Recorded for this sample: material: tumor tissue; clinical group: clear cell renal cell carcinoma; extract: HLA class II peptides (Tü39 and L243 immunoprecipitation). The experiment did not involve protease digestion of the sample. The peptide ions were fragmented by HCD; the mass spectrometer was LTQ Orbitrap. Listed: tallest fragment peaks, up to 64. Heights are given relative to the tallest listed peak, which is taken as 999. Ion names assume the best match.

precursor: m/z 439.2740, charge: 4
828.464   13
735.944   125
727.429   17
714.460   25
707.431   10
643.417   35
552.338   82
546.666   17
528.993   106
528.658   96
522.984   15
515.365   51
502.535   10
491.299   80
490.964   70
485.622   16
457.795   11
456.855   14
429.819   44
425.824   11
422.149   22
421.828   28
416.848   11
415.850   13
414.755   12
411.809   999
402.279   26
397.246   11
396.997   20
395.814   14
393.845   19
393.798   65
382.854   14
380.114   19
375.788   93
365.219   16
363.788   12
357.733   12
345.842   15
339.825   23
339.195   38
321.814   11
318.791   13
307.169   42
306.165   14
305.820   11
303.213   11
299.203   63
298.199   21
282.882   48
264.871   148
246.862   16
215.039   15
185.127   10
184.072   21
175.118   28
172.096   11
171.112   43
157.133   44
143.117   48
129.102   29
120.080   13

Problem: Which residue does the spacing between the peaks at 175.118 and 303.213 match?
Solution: The gap amounts to 128.095; the matching residue is lysine (K) at residue mass 128.095.

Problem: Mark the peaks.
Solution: 735.94 y13^2, 528.99 y14^3+i, 528.66 y14^3, 552.34 y15^3, 491.30 y13^3+i, 490.96 y13^3, 515.37 y4, 143.12 a2, 171.11 b2, 643.42 y5, 175.12 y1, 402.28 y3, 714.46 y6, 727.43 y13-NH3^2, 357.73 y6^2, 457.80 y8^2, 303.21 y2, 707.43 y12^2

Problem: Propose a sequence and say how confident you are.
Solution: VAIGQKRSTVAQLVKR (0.99)

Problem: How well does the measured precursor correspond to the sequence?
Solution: Taking 439.2744 as the calculated m/z, the error equals -1.0 ppm.

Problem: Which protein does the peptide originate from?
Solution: ATP synthase F(1) complex subunit alpha, mitochondrial (ATP5F1A, P25705), residues 247 to 262.

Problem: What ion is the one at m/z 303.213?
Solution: m/z 303.213 corresponds to y2, i.e. the last 2 residues (KR), charge 1+.

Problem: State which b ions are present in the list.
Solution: b2.